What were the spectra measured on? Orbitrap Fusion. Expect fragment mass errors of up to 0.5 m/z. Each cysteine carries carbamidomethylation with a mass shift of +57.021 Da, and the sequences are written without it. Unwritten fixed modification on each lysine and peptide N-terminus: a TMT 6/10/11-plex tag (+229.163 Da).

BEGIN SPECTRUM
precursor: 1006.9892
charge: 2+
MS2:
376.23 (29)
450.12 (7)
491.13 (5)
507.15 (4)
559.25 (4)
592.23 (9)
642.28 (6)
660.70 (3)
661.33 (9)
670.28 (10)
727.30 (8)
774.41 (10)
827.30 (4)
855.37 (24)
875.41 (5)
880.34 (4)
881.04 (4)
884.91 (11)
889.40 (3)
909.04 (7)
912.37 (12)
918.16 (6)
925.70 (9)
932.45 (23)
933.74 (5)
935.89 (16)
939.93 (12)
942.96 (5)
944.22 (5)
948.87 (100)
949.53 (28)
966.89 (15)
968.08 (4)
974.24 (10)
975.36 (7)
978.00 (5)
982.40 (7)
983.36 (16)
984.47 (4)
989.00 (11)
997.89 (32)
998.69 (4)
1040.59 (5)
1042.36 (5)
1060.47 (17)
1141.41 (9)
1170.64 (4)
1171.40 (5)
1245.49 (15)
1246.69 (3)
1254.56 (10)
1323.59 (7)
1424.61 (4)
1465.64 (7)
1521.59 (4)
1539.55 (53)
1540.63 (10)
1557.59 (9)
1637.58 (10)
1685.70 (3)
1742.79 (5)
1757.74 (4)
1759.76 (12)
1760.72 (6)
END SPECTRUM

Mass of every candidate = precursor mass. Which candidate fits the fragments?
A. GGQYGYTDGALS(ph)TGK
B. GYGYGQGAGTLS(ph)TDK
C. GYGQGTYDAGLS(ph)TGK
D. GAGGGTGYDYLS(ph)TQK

Candidate B: GYGYGQGAGTLS(ph)TDK. Totals of matched b and y ions: 5 for A, 14 for B, 6 for C and 2 for D.

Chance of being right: 95%
Assignments: 376.23: y1; 450.12: b2; 491.13: y2; 507.15: b3; 592.23: y3; 642.28: a4; 661.33: y4-H3PO4; 670.28: b4; 727.30: b5; 774.41: y5-H3PO4; 827.30: a6; 855.37: b6; 875.41: y6-H3PO4; 912.37: b7; 932.45: y7-H3PO4; 983.36: b8; 984.47: b8 isotope; 997.89: precursor-H2O^2; 1040.59: b9; 1060.47: y9-H3PO4; 1141.41: b10; 1245.49: y11-H3PO4; 1246.69: y11-H3PO4 isotope; 1254.56: b11; 1323.59: b12-H3PO4; 1424.61: b13-H3PO4; 1465.64: y13-H3PO4; 1539.55: b14-H3PO4; 1540.63: b14-H3PO4 isotope; 1637.58: b14